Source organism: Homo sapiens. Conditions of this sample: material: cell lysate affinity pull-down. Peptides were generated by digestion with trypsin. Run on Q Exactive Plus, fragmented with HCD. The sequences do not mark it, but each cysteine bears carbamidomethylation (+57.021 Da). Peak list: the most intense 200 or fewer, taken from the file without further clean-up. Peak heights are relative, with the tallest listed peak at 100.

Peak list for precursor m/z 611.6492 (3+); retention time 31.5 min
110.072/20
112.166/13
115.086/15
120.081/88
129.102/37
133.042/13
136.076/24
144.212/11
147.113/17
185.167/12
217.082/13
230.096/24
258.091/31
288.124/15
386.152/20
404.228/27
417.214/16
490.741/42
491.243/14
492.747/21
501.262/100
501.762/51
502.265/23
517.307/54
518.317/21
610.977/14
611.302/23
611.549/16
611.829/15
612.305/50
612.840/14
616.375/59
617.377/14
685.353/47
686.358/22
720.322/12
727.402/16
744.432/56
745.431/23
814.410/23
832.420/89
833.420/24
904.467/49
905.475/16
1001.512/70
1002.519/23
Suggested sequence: TDAKPTAFPCQVLTQR, almost certain, 99%
Molecular formula: C79H129N23O25S
Calculated monoisotopic mass: 1831.9251 Da
Precursor error: +0.4 ppm
Explained intensity: 74%
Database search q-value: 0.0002
Order taken from the database: T1-D2, K4-A7, T14-R16
Identified fragments:
mz,ion
120.081,imm. F
133.042,imm. C(cam)
217.082,b(2)
230.096,PC-CO internal
258.091,PC internal
288.124,b(3)
386.152,PCQ internal
404.228,y(3)
417.214,PTAF internal
492.747,y(8)-NH3++
501.262,y(8)++
501.762,y(8)++ iso1
502.265,y(8)++ iso2
517.307,y(4)
616.375,y(5)
617.377,y(5) iso1
685.353,b(7)
686.358,b(7) iso1
727.402,y(6)-NH3
744.432,y(6)
745.431,y(6) iso1
814.410,b(8)-H2O
832.420,b(8)
833.420,b(8) iso1
904.467,y(7)
905.475,y(7) iso1
1001.512,y(8)
1002.519,y(8) iso1